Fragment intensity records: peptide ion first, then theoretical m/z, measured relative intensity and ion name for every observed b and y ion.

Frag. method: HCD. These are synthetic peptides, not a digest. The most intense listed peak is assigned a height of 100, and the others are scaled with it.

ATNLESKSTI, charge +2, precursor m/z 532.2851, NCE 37
132.102 45 y1+
173.092 68 b2+
233.150 26 y2+
287.135 64 b3+
320.182 8 y3+
389.221 2 y7++
400.219 15 b4+
448.277 52 y4+
529.262 7 b5+
535.309 100 y5+
616.294 3 b6+
664.351 70 y6+
777.435 24 y7+
831.421 6 b8+
891.478 11 y8+
932.468 2 b9+

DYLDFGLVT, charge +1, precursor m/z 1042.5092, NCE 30
219.134 10 y2+
279.098 100 b2+
392.182 68 b3+
507.209 59 b4+
654.277 9 b5+
711.298 95 b6+
824.383 42 b7+
923.451 7 b8+

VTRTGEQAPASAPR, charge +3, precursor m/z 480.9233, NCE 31
175.119 2 y1+
201.123 2 b2+
272.172 3 y2+
299.669 67 y6++
322.672 3 b6++
335.188 2 y7++
343.209 4 y3+
357.224 2 b3+
386.701 14 b7++
399.217 1 y8++
422.220 5 b8++
430.241 29 y4+
501.278 29 y5+
515.294 1 b5+
598.331 100 y6+
620.823 2 y12++
644.336 18 b6+
669.368 7 y7+
671.347 4 y13++
772.395 21 b7+
843.432 24 b8+

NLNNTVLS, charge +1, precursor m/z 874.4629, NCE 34
219.134 4 y2+
228.134 100 b2+
318.202 6 y3+
342.177 35 b3+
456.220 29 b4+
557.268 50 b5+
656.336 19 b6+

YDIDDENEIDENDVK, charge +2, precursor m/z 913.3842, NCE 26
147.113 21 y1+
246.181 24 y2+
279.098 73 b2+
361.208 13 y3+
392.182 20 b3+
475.251 26 y4+
507.209 28 b4+
604.294 26 y5+
622.235 20 b5+
717.797 3 y12++
719.321 100 y6+
751.278 14 b6+
774.339 33 y13++
831.852 3 y14++
832.405 64 y7+
865.321 9 b7+
961.447 37 y8+
994.364 20 b8+
1075.490 58 y9+
1107.448 10 b9+
1204.533 27 y10+
1222.475 5 b10+
1319.560 37 y11+
1434.587 49 y12+
1547.671 7 y13+
1580.587 3 b13+
1662.698 3 y14+